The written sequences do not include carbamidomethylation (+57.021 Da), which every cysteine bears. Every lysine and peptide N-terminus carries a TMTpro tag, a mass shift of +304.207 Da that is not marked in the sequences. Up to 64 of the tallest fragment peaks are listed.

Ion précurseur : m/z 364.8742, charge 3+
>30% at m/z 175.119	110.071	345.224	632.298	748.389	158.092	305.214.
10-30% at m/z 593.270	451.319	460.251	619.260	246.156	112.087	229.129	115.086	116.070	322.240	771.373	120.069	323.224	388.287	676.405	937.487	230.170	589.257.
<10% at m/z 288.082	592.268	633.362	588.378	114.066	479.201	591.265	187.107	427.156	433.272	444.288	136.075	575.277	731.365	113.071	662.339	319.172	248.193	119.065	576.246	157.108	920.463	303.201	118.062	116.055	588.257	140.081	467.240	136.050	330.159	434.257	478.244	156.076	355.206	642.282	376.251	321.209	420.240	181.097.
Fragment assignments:
m/z 112.087: immonium R-NH3
m/z 157.108: y1-H2O
m/z 158.092: y1-NH3
m/z 175.119: y1
m/z 229.129: y2-NH3
m/z 246.156: y2
m/z 288.082: int(GDD)
m/z 305.214: tag ion
m/z 345.224: y3
m/z 460.251: y4
m/z 575.277: y5
m/z 632.298: y6
m/z 633.362: b3
m/z 731.365: b4-NH3
m/z 748.389: b4
Call: RGDDVAR
Posterior probability: 99%
Mods: only the fixed ones
Precursor mass error: -0.0 ppm
Share of listed intensity explained: 46%
Cleavages seen: 6 of 6
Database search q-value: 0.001
Precursor neutral mass: 1091.601 Da
Order taken from the database: none

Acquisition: The sample derives from Mus musculus. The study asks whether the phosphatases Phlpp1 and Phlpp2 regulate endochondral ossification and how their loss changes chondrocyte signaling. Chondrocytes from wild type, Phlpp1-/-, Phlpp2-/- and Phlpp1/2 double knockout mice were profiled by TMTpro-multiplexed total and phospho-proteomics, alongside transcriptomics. Sample conditions: material: chondrocytes; extract: total protein (unenriched); fraction: 12. Cleaved with trypsin. The measurements were made on Orbitrap Fusion Lumos.